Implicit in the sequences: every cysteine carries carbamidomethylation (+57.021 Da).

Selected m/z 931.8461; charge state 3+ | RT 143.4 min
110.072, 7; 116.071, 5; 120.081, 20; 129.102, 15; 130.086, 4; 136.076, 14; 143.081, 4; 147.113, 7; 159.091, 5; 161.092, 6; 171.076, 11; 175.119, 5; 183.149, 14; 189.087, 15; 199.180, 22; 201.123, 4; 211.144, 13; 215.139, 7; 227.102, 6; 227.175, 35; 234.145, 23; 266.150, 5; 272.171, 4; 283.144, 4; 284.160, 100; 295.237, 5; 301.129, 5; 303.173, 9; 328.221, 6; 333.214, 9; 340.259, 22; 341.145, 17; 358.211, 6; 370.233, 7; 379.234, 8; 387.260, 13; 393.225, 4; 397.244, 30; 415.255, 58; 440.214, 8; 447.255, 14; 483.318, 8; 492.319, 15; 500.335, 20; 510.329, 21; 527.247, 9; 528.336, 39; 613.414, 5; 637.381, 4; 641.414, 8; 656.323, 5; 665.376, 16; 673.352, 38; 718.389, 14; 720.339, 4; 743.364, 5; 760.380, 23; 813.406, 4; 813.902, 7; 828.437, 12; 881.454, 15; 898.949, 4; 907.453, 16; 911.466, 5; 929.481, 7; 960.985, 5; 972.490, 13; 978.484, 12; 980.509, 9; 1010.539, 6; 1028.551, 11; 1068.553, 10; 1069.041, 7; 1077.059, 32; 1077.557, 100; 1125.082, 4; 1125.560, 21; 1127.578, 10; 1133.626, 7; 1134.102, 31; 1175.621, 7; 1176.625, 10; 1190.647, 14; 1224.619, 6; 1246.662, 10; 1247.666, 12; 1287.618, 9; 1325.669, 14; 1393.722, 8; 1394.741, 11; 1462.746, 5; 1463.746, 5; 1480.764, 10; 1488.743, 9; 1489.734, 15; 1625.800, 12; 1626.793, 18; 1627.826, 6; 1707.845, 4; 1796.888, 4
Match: STLLLIPLFGIHYTVFAFSPENVSK (very high)
Molecular formula: C135H205N29O35 | Cleavages seen: 18 of 24 | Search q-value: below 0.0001 | Protein's organism: Mus musculus | Precursor neutral mass: 2792.516 Da | Stretches of unproven order: S1-T2, P7-I11, P20-E21
Identified fragments: {"Imm-H": 110.072, "Imm-F": 120.081, "y1-18": 129.102, "y1-17": 130.086, "Imm-Y": 136.076, "y1": 147.113, "a2": 161.092, "b2-18": 171.076, "int. IP-28": 183.149, "b2": 189.087, "int. LL-28": 199.180, "int. TV": 201.123, "int. IP": 211.144, "int. TL": 215.139, "int. PE": 227.102, "int. LL": 227.175, "y2": 234.145, "b3-18": 284.160, "int. HY": 301.129, "int. TLL": 328.221, "y3": 333.214, "int. LLL": 340.259, "int. PEN": 341.145, "int. PLF": 358.211, "a4": 387.260, "b4-18": 397.244, "b4": 415.255, "int. PENV": 440.214, "y4": 447.255, "b5-18": 510.329, "int. PENVS": 527.247, "b5": 528.336, "b6": 641.414, "y6-17": 656.323, "int. PLFGIH": 665.376, "y6": 673.352, "y7-17": 743.364, "y7": 760.380, "y14^2": 813.406, "y14^2 iso1": 813.902, "y8": 907.453, "y9": 978.484, "y19-17^2": 1068.553, "y19^2": 1077.059, "y20-17^2": 1125.082, "y10": 1125.560, "y11": 1224.619, "y22^2": 1246.662, "y12": 1325.669, "y13": 1488.743, "y13 iso1": 1489.734, "y14": 1625.800, "y14 iso1": 1626.793}
Probable second peptide in the scan: YFAGNLASGGAAGATSLCFVYPLDFAR, charge 3, m/z 932.79; its peaks: y1 175.119, y3 393.225, y6 718.389, y7 881.454, y10 1287.618

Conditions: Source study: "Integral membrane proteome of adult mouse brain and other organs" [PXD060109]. organism=Mus musculus. Sample conditions: genotype: wild type; material: forebrain; extract: integral membrane fraction (carbonate-extracted); time: adult. Protein cleavage by trypsin.